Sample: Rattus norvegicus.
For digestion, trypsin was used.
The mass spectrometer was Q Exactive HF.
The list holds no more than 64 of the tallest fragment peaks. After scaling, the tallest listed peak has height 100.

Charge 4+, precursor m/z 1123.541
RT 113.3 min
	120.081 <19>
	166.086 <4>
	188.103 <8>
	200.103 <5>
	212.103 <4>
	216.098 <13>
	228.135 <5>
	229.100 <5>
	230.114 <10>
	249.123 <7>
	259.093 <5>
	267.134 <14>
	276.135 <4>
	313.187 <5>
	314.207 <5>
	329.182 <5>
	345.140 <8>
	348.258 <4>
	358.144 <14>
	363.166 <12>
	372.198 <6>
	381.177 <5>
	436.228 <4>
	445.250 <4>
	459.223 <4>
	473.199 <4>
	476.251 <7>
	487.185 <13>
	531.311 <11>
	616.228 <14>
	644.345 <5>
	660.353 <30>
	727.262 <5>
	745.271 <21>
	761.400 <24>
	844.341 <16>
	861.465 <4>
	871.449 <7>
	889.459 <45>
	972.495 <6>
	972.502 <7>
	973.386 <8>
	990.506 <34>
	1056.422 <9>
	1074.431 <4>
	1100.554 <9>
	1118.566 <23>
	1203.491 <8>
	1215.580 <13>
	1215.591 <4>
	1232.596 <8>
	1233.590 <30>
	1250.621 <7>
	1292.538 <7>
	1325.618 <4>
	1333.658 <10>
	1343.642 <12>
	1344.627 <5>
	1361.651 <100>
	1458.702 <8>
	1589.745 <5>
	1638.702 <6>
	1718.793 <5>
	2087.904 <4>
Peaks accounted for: 166.086 y1 | 267.134 y2 | 381.177 y3 | 531.311 b2 | 660.353 b3 | 761.400 b4 | 889.459 b5 | 990.506 b6 | 1118.566 b7 | 1233.590 b8 | 1361.651 b9 | 1458.702 b10 | 1589.745 b11 | 1718.793 b12 | 249.123 y2-H2O | 363.166 y3-H2O | 476.251 y4-H2O | 871.449 b5-H2O | 972.495 b6-H2O | 1100.554 b7-H2O | 1215.580 b8-H2O | 1343.642 b9-H2O | 1344.627 b9-NH3 | 2087.904 b15-H2O | 861.465 a5 | 1333.658 a9 | 188.103 int(NT-CO) | 200.103 int(QA) | 212.103 int(TQ-H2O) | 216.098 int(NT) | 228.135 int(IN) | 229.100 int(PM) | 230.114 int(TQ) | 259.093 int(EE) | 276.135 int(FQ) | 313.187 int(IAQ) | 314.207 int(SLI) | 329.182 int(INT) | 345.140 int(TQD) | 358.144 int(PME) | 445.250 int(LMSL) | 459.223 int(TQTQ) | 473.199 int(QTQD) | 487.185 int(PMEE) | 616.228 int(PMEEE) | 745.271 int(PMEEEE) | 120.081 F immonium
Best match: [+304.2071]-PEETQTQDQPMEEEEVETFAFQAEIAQLMSLIINTF, highly likely, 85%
Calculated mass: 4490.1358 Da | Intensity explained: 84% | Source protein: Heat shock protein HSP 90-alpha (Hsp90aa1, P82995) | Position in protein: 2-37 | Species: Rattus norvegicus | Residues whose order the peaks leave open: P1-E2, E13-I33